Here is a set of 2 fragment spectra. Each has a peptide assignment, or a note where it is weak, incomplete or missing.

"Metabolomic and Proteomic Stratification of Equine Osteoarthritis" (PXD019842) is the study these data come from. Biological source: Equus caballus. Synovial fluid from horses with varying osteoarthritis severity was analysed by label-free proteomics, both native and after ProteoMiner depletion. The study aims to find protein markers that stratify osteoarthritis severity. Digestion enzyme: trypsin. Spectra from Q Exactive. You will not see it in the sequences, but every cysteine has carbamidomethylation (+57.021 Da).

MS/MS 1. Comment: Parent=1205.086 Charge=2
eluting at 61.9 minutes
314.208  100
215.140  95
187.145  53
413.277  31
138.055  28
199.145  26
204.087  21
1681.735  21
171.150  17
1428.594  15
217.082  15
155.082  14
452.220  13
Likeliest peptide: TIVVVDTPGVFDTEVQDADTCK [about even]
Fragment ions: [(155.082, "int PG"), (171.150, "int VV-28"), (187.145, "a2"), (199.145, "int VV"), (215.140, "b2"), (217.082, "int DT"), (314.208, "b3"), (413.277, "b4"), (1428.594, "y12"), (1681.735, "y15")]

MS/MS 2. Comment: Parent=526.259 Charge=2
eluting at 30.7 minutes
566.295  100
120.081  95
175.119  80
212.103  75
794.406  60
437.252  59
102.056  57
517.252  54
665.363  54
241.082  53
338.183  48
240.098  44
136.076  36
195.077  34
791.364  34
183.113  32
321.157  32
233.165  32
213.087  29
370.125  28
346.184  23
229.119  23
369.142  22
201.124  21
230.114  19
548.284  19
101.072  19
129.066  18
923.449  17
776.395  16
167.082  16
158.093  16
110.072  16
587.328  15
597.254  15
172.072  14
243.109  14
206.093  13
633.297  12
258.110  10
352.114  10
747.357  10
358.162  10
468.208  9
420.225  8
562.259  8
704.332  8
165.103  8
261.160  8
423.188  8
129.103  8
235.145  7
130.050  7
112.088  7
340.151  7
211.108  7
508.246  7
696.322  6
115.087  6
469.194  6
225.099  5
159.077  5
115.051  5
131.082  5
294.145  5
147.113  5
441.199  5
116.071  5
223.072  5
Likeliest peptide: not identified